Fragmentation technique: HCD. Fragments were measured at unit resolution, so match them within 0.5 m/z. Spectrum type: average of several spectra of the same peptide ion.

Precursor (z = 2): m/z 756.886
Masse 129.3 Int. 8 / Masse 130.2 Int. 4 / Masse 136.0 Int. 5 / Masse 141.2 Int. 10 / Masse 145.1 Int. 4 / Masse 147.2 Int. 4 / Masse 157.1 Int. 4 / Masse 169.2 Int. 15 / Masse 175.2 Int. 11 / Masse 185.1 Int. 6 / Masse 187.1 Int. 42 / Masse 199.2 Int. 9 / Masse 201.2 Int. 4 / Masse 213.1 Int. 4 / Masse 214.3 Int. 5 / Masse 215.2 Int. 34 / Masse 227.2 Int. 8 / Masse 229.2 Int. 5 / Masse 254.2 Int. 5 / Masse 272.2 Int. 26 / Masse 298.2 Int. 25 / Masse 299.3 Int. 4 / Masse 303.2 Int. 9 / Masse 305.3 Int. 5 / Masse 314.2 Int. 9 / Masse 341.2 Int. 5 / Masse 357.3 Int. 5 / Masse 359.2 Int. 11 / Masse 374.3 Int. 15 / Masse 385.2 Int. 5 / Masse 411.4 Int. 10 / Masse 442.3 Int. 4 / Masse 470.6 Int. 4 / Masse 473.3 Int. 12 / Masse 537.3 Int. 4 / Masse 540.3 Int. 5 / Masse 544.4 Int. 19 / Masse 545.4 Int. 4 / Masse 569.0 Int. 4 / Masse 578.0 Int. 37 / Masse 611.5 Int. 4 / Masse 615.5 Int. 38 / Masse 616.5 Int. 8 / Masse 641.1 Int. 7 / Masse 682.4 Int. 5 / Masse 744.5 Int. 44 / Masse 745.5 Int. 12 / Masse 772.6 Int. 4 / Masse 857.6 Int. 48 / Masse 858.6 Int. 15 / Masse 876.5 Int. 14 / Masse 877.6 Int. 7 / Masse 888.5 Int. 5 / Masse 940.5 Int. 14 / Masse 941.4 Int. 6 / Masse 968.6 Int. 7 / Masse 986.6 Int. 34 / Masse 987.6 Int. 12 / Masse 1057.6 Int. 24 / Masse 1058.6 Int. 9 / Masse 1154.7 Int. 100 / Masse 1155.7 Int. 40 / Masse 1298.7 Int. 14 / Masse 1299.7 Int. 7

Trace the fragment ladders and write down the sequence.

The precursor, m/z 756.886 with charge state 2+, has neutral mass 1511.757 Da.

Take water plus a proton (19.018) as the start and read the y series from the C-terminus:
y1 175.2: +156.2 = R
y? 303.2: +128.0 = a gap consistent with K/Q, or A + G
y? 374.3: +71.1 = A
y? 473.3: +99.0 = V
y? 544.4: +71.1 = A
y? 615.5: +71.1 = A
y? 744.5: +129.0 = E
y? 857.6: +113.1 = L/I
y? 986.6: +129.0 = E
y? 1057.6: +71.0 = A
y? 1154.7: +97.1 = P
y? 1298.7: +144.0 = a gap consistent with G + S
From the end of the y ladder to the whole peptide (MH+): 214.1 = a gap consistent with D + V, or L/I + T

b series read N-terminus first; origin at a proton (1.007):
b2 215.2: +214.2 = a gap consistent with D + V, or L/I + T
b3 272.2: +57.0 = G
b4 359.2: +87.0 = S

Combined: [214.2 Da]GSPAELEAAVA[128.0 Da]R. These steps give only the mass of each gap. L = Leu or Ile.

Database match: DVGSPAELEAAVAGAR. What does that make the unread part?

- DV: calculated 214.095, observed 214.2
- GA: calculated 128.059, observed 128.0
The whole peptide comes to 1511.758 Da, against 1511.757 measured.

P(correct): 99%
Explained peaks: y1-H2O (157.1) | y1 (175.2) | a2 (187.1) | b2 (215.2) | y2-NH3 (229.2) | b3-H2O (254.2) | b3 (272.2) | y3 (303.2) | b4-H2O (341.2) | y4-NH3 (357.3) | b4 (359.2) | y4 (374.3) | y5 (473.3) | y6 (544.4) | y6 M+1 (545.4) | y12²⁺ (578.0) | y7 (615.5) | y7 M+1 (616.5) | y8 (744.5) | y8 M+1 (745.5) | y9 (857.6) | y9 M+1 (858.6) | y10-H2O (968.6) | y10 (986.6) | y10 M+1 (987.6) | y11 (1057.6) | y11 M+1 (1058.6) | y12 (1154.7) | y12 M+1 (1155.7) | y14 (1298.7) | y14 M+1 (1299.7)